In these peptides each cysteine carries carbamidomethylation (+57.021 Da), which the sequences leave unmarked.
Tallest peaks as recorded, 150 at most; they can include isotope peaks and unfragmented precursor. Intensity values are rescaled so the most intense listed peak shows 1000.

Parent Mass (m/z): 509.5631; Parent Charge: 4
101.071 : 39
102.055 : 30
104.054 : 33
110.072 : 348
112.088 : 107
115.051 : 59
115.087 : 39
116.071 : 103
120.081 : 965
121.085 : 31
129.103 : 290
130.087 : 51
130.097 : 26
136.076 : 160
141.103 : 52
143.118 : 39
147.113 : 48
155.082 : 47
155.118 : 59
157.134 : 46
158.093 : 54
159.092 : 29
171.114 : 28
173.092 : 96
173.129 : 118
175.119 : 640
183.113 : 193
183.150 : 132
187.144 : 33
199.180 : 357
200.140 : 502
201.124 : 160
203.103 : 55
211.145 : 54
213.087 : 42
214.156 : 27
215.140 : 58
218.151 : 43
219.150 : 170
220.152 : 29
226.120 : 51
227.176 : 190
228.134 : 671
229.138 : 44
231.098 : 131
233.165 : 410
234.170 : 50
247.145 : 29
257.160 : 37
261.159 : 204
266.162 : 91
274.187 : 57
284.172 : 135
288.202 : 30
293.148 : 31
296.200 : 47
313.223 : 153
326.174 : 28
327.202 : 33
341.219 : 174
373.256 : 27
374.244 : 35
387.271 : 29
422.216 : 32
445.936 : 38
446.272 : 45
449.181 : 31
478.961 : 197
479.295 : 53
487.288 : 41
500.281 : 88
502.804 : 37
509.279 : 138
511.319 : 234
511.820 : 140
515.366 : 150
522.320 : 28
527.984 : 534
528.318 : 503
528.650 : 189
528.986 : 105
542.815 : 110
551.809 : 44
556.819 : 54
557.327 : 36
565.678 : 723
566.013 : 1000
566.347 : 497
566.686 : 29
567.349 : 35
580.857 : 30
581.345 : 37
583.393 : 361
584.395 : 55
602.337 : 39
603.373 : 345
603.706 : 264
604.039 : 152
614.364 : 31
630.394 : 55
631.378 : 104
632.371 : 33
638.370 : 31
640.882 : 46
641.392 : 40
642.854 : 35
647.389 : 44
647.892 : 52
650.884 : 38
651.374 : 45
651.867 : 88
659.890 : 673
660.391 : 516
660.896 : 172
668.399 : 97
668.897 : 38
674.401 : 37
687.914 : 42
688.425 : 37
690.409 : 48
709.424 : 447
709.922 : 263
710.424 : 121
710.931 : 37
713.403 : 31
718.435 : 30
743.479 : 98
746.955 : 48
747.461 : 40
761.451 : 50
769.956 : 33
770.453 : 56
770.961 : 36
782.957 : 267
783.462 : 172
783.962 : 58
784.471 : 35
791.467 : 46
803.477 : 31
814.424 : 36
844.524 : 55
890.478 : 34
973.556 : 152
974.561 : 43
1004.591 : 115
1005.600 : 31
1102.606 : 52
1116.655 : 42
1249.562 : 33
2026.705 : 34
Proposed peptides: {"GGLILFVGTRPGQRPIVVR": "near certain, 99%"}
Chemical formula: C93H159N29O22
Share of listed intensity explained: 73%
From protein: Small ribosomal subunit protein uS2m (mrp4, V5ILE0)
Taxon: Neurospora crassa
Order taken from the database: G8-R10, P11-R14, P15-I16
Peaks accounted for: 175.119 y1 +R, 274.187 y2 +V, 373.256 y3 +V, 583.393 y5 +PI, 511.319 y9++, 668.399 y12++ +GTR, 445.936 y12+++, 478.961 y13+++ +V, 791.467 y14++ +F, 527.984 y14+++, 565.678 y15+++ +L, 603.373 y16+++ +I, 115.051 b2 +GG, 228.134 b3 +L, 341.219 b4 +I, 158.093 y1-NH3, 257.160 y2-NH3, 1004.591 y9-NH3, 502.804 y9-NH3++, 580.857 y10-NH3++, 631.378 y11-NH3++, 659.890 y12-NH3++, 709.424 y13-NH3++, 782.957 y14-NH3++, 200.140 a3, 313.223 a4, 143.118 int(GL-CO), 155.082 int(PG), 171.114 int(GL), 183.150 int(PI-CO), 199.180 int(LI-CO), 211.145 int(PI), 219.150 int(FV-CO), 227.176 int(LI), 233.165 int(LF-CO), 247.145 int(FV), 261.159 int(LF), 374.244 int(ILF), 101.071 imm Q, 112.088 imm R-NH3, 120.081 imm F, 121.085 imm F isotope, 220.152 int(FV-CO) isotope, 229.138 b3 isotope, 234.170 int(LF-CO) isotope, 446.272 y12+++ isotope, 479.295 y13+++ isotope, 511.820 y9++ isotope, 528.318 y14+++ isotope, 528.650 y14+++ 2nd isotope, 528.986 y14+++ 3rd isotope, 566.013 y15+++ isotope, 566.347 y15+++ 2nd isotope, 566.686 y15+++ 3rd isotope, 584.395 y5 isotope, 603.706 y16+++ isotope, 604.039 y16+++ 2nd isotope, 660.391 y12-NH3++ isotope, 660.896 y12-NH3++ 2nd isotope, 668.897 y12++ isotope, 709.922 y13-NH3++ isotope, 710.424 y13-NH3++ 2nd isotope, 710.931 y13-NH3++ 3rd isotope, 783.462 y14-NH3++ isotope, 783.962 y14-NH3++ 2nd isotope, 1005.600 y9-NH3 isotope

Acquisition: Origin (species): Neurospora crassa. Protease for the digest: trypsin. These spectra were measured on Q Exactive.